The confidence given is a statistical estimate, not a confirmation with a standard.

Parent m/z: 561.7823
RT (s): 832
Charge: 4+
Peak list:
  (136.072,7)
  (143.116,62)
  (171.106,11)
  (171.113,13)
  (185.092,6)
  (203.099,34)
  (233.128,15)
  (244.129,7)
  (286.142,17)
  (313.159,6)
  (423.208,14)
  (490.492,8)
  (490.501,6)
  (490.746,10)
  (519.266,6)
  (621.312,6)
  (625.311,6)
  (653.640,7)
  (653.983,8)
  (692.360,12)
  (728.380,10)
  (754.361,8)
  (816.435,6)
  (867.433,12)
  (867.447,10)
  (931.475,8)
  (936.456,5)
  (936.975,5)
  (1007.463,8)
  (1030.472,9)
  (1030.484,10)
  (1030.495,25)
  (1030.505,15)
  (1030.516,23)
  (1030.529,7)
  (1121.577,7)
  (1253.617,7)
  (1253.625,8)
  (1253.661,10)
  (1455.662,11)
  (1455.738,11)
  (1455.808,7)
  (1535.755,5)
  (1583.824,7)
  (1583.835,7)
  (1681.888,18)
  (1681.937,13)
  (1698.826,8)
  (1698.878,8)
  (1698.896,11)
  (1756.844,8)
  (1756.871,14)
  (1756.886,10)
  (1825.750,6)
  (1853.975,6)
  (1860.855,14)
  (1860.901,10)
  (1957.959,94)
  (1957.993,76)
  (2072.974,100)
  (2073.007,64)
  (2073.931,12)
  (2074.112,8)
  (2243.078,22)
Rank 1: GIDPYDKPNTIYIERHEPS
Assignment confidence: 99%
Also possible: none found
Elemental formula: C100H150N26O33
Error: +6.3 ppm
Explained intensity: 29%
Bond coverage: 11 of 18
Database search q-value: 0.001
From protein: Sortilin-related receptor (SORL1, Q92673)
Taxon: Homo sapiens
Measured neutral mass: 2243.100 Da
Peak identities: a2 at 143.116, y2 at 203.099, y8 at 1030.495, b3 at 286.142, int. ERH at 423.208, b2 at 171.113, y7 at 867.433, y17 at 2073.931, y12 at 1455.738, y12²⁺ at 728.380, y16⁴⁺ 13C at 490.746, y6 at 754.361, y16³⁺ 13C at 653.983, y15²⁺ at 931.475, y14 at 1698.826, y16³⁺ at 653.640, y13 at 1583.824, y5²⁺ at 313.159, y15³⁺ at 621.312, y16⁴⁺ at 490.501, y5 at 625.311, y2-H2O at 185.092

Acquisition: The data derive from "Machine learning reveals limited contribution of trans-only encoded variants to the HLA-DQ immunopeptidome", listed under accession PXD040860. Organism(s): Homo sapiens. Keep in mind that nobody digested this sample with a protease before measuring it. The mass spectrometer was TripleTOF 5600.